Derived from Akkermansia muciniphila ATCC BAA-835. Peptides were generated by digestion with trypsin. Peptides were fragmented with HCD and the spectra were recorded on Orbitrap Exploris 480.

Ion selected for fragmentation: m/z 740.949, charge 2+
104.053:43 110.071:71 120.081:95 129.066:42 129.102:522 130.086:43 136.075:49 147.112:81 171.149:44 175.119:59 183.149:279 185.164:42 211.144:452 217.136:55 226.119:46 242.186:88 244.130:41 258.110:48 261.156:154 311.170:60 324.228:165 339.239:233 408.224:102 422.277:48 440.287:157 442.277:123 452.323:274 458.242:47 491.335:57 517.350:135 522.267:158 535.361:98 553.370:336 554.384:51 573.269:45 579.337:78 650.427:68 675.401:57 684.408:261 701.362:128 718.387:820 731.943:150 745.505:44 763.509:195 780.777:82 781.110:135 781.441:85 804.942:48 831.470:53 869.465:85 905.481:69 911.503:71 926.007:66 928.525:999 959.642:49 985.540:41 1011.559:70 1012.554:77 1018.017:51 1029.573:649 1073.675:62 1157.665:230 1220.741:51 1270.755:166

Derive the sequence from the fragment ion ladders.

For precursor m/z 740.949 and charge 2+: neutral mass 1479.883 Da.

y series, C-terminal end first, starting from the mass of water plus a proton (19.018):
y1 147.112: +128.094 = K
y2 261.156: +114.044 = N
y3 408.224: +147.068 = F
y4 522.267: +114.043 = N
y6 718.387: +196.120 = a gap that could be P + V
y7 831.470: +113.083 = L/I
y8 928.525: +97.055 = P
y9 1029.573: +101.048 = T
y10 1157.665: +128.092 = K
y11 1270.755: +113.090 = L/I
Whole peptide (MH+) minus the last y ion: 210.14 = a gap that could be L/I + P

b series from the N-terminal end, starting value H+ (1.007):
b2 211.144: +210.137 = a gap that could be L/I + P
b3 324.228: +113.084 = L/I
b4 452.323: +128.095 = K
b5 553.370: +101.047 = T
b6 650.427: +97.057 = P
b7 763.509: +113.082 = L/I
b 1073.675: +310.166 = a stretch of undetermined residues
b 1220.741: +147.066 = F
Beyond the last b ion, up to the whole peptide (MH+, less water): 242.14 = a gap that could be E + L/I, or K + N

So far the sequence reads <gap 210.137>LKTPL<gap 196.120>NFNK, with masses in place of the unread parts. L stands for leucine or isoleucine, which have the same mass.

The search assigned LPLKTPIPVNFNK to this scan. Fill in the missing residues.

- LP: calculated 210.137, observed 210.137
- PV: calculated 196.121, observed 196.120
Calculated mass 1479.881 Da; observed 1479.883 Da.

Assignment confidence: secure
Fragment ions:
- y1, 147.112
- y2, 261.156
- y3, 408.224
- y4, 522.267
- y6, 718.387
- y7, 831.470
- y8, 928.525
- y9, 1029.573
- y10, 1157.665
- y10++, 579.337
- y11, 1270.755
- y12++, 684.408
- b2, 211.144
- b3, 324.228
- b4, 452.323
- b5, 553.370
- b6, 650.427
- b7, 763.509
- b10, 1073.675
- b11, 1220.741
- y1-H2O, 129.102
- y1-NH3, 130.086
- y2-NH3, 244.130
- y6-NH3, 701.362
- y8-NH3, 911.503
- y9-H2O, 1011.559
- y9-NH3, 1012.554
- y12-H2O++, 675.401
- b5-H2O, 535.361
- a2, 183.149
- precursor-H2O++, 731.943
- int LK, 242.186
- int PVN, 311.170
- int PLK, 339.239
- int PLKT, 440.287
- int PVNF, 458.242
- immonium F, 120.081